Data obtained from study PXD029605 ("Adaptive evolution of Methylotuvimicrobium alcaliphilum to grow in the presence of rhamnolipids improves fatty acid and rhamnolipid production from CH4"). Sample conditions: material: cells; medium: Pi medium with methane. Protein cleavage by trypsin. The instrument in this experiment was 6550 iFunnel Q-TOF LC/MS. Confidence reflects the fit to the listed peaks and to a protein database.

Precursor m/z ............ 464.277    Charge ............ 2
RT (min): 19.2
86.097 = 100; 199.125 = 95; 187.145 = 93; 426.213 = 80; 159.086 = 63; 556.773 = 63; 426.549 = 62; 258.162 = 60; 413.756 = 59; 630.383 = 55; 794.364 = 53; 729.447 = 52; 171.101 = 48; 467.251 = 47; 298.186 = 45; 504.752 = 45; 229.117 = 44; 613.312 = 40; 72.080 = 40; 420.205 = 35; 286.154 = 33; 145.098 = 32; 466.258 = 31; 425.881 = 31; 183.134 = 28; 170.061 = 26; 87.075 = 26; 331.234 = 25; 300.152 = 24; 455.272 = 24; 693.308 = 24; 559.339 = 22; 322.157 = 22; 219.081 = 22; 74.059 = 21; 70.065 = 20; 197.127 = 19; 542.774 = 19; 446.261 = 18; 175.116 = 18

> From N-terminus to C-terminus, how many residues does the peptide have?
Peptide length = 9 residues.

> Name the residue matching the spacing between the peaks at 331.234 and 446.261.
Gap 115.027: aspartate (D), residue mass 115.027.

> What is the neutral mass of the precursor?
By the relation M = (m/z − 1.00728) × 2, M is 926.539 Da.

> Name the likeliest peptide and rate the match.
* TPVALDAIK [99%]

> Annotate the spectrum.
- imm P, 70.065
- imm V, 72.080
- a1, 74.059
- imm L/I, 86.097
- y3, 331.234
- y8(2+), 413.756
- y4, 446.261
- p-18(2+), 455.272
- y6, 630.383
- y7, 729.447

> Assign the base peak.
The signal at m/z 86.097 is annotated imm L/I: the immonium ion of leucine or isoleucine.

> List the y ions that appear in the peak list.
y3, y4, y6, y7 and y8.